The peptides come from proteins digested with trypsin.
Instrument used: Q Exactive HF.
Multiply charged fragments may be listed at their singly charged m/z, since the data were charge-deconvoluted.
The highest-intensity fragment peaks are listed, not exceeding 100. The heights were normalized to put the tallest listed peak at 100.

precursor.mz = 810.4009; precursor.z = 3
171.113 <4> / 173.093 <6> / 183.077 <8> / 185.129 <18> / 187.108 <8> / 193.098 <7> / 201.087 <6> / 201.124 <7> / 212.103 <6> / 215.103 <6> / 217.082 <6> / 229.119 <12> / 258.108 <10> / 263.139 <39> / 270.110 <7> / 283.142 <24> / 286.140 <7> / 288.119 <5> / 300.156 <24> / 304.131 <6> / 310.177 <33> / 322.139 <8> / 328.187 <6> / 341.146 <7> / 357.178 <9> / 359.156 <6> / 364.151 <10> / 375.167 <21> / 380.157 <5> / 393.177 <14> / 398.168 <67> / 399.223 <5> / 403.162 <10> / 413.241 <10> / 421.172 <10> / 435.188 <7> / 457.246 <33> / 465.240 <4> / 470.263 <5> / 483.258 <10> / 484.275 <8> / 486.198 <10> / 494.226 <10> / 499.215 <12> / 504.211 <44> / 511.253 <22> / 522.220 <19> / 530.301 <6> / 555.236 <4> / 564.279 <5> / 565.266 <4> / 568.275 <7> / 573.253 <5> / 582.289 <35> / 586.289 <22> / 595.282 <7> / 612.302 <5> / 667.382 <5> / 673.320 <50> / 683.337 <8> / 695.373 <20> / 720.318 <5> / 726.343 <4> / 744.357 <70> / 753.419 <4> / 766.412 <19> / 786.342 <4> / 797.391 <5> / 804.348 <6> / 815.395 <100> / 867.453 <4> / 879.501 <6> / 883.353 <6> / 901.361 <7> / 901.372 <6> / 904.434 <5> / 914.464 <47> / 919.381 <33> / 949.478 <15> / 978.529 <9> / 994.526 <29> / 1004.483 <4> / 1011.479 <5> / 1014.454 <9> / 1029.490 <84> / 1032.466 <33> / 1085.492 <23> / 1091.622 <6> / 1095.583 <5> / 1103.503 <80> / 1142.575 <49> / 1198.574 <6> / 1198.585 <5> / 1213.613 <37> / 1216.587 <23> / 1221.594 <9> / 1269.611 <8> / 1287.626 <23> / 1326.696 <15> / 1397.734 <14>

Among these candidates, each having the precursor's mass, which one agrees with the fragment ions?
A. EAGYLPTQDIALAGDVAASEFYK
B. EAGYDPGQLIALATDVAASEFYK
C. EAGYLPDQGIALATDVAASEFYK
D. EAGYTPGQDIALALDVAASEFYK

Option D.

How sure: near certain, 99%
What each peak is:
  171.113 int(VA)
  173.093 a2
  183.077 b2-H2O
  185.129 int(IA)
  187.108 int(DV-CO)
  201.087 b2
  201.124 int(DI-CO)
  215.103 int(DV)
  217.082 int(SE)
  229.119 int(DI)
  258.108 b3
  270.110 int(ASE-H2O)
  283.142 int(PGQ)
  286.140 int(DVA)
  288.119 int(ASE)
  300.156 int(DIA)
  304.131 int(GYT-H2O)
  310.177 y2
  322.139 int(GYT)
  328.187 int(LDV)
  357.178 int(QDI)
  359.156 int(AASE)
  364.151 int(SEF)
  393.177 a4
  398.168 int(PGQD)
  399.223 int(ALDV)
  403.162 b4-H2O
  413.241 int(DIAL)
  421.172 b4
  435.188 int(ASEF)
  457.246 y3
  494.226 a5
  504.211 b5-H2O
  511.253 int(PGQDI)
  522.220 b5
  568.275 y4-H2O
  582.289 int(PGQDIA)
  586.289 y4
  673.320 y5
  726.343 y6-H2O
  744.357 y6
  786.342 b8-H2O
  797.391 y7-H2O
  804.348 b8
  815.395 y7
  901.372 b9-H2O
  914.464 y8
  919.381 b9
  1011.479 y9-H2O
  1014.454 b10-H2O
  1029.490 y9
  1032.466 b10
  1085.492 b11-H2O
  1103.503 b11
  1142.575 y10
  1198.574 b12-H2O
  1213.613 y11
  1216.587 b12
  1269.611 b13-H2O
  1287.626 b13
  1326.696 y12
  1397.734 y13